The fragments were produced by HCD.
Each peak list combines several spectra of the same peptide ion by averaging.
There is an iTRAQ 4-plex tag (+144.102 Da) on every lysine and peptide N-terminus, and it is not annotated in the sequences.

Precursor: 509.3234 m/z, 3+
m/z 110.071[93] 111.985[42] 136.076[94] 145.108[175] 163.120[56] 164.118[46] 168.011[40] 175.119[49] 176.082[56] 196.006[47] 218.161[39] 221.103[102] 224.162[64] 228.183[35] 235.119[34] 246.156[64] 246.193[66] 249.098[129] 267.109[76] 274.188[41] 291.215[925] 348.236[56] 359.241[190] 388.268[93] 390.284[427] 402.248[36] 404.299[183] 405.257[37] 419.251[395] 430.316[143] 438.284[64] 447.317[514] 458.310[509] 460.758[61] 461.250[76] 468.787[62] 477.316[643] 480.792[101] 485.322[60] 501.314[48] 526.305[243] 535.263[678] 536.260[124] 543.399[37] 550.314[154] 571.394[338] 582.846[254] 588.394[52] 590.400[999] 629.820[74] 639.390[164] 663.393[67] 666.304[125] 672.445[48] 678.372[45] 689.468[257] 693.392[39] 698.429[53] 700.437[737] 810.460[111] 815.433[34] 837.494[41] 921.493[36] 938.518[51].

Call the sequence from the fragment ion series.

The neutral mass is 1524.948 Da for the 3+ precursor at m/z 509.3234.

y ladder (C-terminus first), start = water + proton (19.018):
y1 291.215: +272.197 = K(+144.10)
y2 390.284: +99.069 = V
y3 477.316: +87.032 = S
y4 590.400: +113.084 = L/I
y5 689.468: +99.068 = V
MH+ - last y ion: 836.49 = an open gap

From a start of one proton (1.007), the b ions read from the N-terminal end:
b1 246.156: +245.149 = T with the terminal +144.10
b2 359.241: +113.085 = L/I
b3 458.310: +99.069 = V
b4 571.394: +113.084 = L/I
b5 700.437: +129.043 = E
b6 837.494: +137.057 = H

Calculated mass 1524.948 Da; matched peptide TIVIEHVLSVK. Telling L from I takes more than these masses.

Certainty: near certain, 99%
What each peak is:
110.07: immonium H
145.11: cleaved tag
218.16: a1
246.16: b1
249.10: EH-H2O internal
267.11: EH internal
274.19: y1-NH3
291.22: y1
359.24: b2
390.28: y2
405.26: y6-NH3^2
419.25: b6^2
430.32: a3
458.31: b3
468.79: b7^2
477.32: y3
543.40: a4
571.39: b4
590.40: y4
672.45: y5-NH3
689.47: y5
700.44: b5
837.49: b6